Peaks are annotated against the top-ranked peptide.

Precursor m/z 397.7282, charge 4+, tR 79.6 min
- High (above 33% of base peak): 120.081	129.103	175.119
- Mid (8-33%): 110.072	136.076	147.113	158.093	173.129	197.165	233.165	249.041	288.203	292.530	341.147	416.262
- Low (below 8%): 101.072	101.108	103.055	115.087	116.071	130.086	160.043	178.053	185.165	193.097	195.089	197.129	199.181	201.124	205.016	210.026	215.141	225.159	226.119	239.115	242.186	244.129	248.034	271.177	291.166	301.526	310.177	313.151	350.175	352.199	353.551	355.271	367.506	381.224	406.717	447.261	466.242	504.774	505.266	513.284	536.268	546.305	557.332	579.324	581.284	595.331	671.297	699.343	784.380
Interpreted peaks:
175.12 → y1 +R
288.20 → y2 +I
416.26 → y3 +Q
242.19 → b2 +KL
355.27 → b3 +L
557.33 → b5 +SD
513.28 → b9++
158.09 → y1-NH3
271.18 → y2-NH3
546.31 → y4-NH3
225.16 → b2-NH3
447.26 → b8-NH3++
504.77 → b9-NH3++
101.11 → a1
173.13 → internal LS-CO
201.12 → internal LS
226.12 → internal PQ
244.13 → internal DK
341.15 → internal PQD
101.07 → Imm-Q
120.08 → Imm-F
Call: KLLSDKPQDFQIR - 99%
Molecular formula: C71H118N20O21 | Monoisotopic mass: 1586.8780 Da | Precursor error: +3.6 ppm | Share of listed intensity explained: 49% | Precursor neutral mass: 1586.884 Da

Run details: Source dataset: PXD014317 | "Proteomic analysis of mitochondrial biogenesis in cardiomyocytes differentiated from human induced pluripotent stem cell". The study covers Homo sapiens and Mus musculus. Recorded for this sample: material: iPSC-derived cardiomyocytes; time: day 39 of differentiation; extract: mitochondria-enriched protein extract. Protease for the digest: trypsin. The experiment used Q Exactive as its mass spectrometer.